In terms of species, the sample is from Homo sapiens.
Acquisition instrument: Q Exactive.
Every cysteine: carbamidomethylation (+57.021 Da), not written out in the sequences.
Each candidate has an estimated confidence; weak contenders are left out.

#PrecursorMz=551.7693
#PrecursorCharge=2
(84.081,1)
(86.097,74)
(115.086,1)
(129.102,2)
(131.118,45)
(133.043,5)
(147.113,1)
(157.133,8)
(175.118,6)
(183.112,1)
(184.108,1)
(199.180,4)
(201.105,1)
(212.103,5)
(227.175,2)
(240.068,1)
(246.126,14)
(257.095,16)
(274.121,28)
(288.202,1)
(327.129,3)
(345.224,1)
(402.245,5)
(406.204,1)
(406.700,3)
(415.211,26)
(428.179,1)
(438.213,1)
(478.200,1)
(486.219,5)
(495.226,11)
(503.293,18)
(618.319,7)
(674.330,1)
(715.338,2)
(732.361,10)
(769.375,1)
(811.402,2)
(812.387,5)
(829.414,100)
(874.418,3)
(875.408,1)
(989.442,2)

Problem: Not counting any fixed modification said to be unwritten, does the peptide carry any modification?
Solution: No.

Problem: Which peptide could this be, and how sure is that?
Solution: ICPNDTGGLR (prob. 99%)

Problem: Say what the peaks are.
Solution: immonium L/I (86.097); immonium C(cam) (133.043); y1 (175.118); internal PN-CO (184.108); internal PN (212.103); a2 (246.126); b2 (274.121); y2 (288.202); internal PND (327.129); y3 (345.224); y4 (402.245); y8-H2O++ (406.204); y8-NH3++ (406.700); y8++ (415.211); internal PNDT (428.179); y9-H2O++ (486.219); y9++ (495.226); y5 (503.293); y6 (618.319); y7-NH3 (715.338); y7 (732.361); y8-H2O (811.402); y8-NH3 (812.387); y8 (829.414); y9 (989.442)